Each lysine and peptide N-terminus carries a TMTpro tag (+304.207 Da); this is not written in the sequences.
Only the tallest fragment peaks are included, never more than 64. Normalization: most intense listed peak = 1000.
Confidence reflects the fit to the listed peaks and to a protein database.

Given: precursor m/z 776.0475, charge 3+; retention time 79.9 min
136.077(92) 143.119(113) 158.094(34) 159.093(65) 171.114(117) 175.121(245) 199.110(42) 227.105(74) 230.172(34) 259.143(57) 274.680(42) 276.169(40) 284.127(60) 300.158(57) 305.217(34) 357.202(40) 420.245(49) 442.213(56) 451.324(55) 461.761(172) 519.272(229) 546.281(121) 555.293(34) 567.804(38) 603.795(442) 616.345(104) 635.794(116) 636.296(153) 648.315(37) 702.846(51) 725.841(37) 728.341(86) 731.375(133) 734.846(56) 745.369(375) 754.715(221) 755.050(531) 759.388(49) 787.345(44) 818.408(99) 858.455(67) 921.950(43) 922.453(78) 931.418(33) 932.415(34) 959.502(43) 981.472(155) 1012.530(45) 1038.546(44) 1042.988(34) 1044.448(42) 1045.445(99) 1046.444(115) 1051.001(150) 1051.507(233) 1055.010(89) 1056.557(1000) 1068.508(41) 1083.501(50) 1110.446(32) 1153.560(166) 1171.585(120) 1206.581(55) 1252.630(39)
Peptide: DRGPM(+15.99)YDDPTLPEGWTR - very strong
PTMs: oxidation on M5 | Calculated monoisotopic mass: 2325.1020 Da | Error: +8.0 ppm | Explained intensity: 58% | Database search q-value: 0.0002 | Protein match: Methyl-CpG-binding protein 2 (Mecp2, Q9Z2D6) | Residues: 90-106 | Species: Mus musculus | Observed mass: 2325.121 Da | Order not fixed by the main ion series: R2-D7, G14-W15
Annotated peaks: 175.121 = y1 | 276.169 = y2 | 519.272 = y4 | 648.315 = y5 | 745.369 = y6 | 858.455 = y7 | 959.502 = y8 | 1056.557 = y9 | 1171.585 = y10 | 420.245 = b1 | 635.794 = b8++ | 734.846 = b10++ | 158.094 = y1-NH3 | 259.143 = y2-NH3 | 728.341 = y6-NH3 | 1038.546 = y9-H2O | 616.345 = b3-NH3 | 357.202 = b4-NH3++ | 1206.581 = b8-CH4SO | 725.841 = b10-H2O++ | 754.715 = precursor-CH4SO+++ | 171.114 = int. PT-CO | 199.110 = int. PT | 227.105 = int. PE | 284.127 = int. PEG | 136.077 = imm Y | 159.093 = imm W | 305.217 = tag ion | 636.296 = b8++ 13C | 755.050 = precursor-CH4SO+++ 13C

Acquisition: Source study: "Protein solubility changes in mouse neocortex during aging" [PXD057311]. Organism: Mus musculus. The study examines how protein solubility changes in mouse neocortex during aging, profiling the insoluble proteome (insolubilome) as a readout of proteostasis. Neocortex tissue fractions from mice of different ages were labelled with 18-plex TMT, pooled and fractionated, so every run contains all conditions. Experimental condition: run type: fraction series; material: neocortex; fraction: basic pH fraction 42. Protease used: trypsin. Data were collected with HCD fragmentation on Orbitrap Exploris 480.